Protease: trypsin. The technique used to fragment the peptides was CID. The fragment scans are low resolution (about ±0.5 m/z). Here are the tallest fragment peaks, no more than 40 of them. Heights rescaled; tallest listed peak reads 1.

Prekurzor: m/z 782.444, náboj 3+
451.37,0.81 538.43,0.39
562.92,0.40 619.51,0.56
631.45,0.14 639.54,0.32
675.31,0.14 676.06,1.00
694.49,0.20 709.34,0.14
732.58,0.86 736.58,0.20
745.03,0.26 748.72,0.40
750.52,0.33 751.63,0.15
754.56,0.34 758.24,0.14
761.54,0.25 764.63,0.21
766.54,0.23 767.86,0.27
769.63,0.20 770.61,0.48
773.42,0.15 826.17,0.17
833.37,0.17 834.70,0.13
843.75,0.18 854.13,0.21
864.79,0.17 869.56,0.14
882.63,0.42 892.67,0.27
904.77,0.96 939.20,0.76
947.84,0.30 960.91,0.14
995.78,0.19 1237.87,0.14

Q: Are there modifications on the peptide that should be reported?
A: Yes, this peptide has a TMTpro tag on the N-terminus and a TMTpro tag on K17.

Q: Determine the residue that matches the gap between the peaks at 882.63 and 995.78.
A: Gap of 113.15 observed, consistent with residue mass 113.08 for leucine or isoleucine (L/I).

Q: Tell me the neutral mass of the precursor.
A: The value is 2344.310 Da, the product of (m/z − 1.00728) and 3.

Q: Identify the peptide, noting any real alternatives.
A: (tmtpro)-TSVSATSEGLLLQDTSK(tmtpro) (near certain)

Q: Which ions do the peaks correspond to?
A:
y1 451.37
y2 538.43
b9^2 562.92
b10^2 619.51
y3 639.54
b11^2 676.06
b12^2 732.58
y4-H2O 736.58
b5 750.52
b5+i 751.63
y4 754.56
b14^2 854.13
y5 882.63
b15^2 904.77
b16-H2O^2 939.20
y6 995.78
b10 1237.87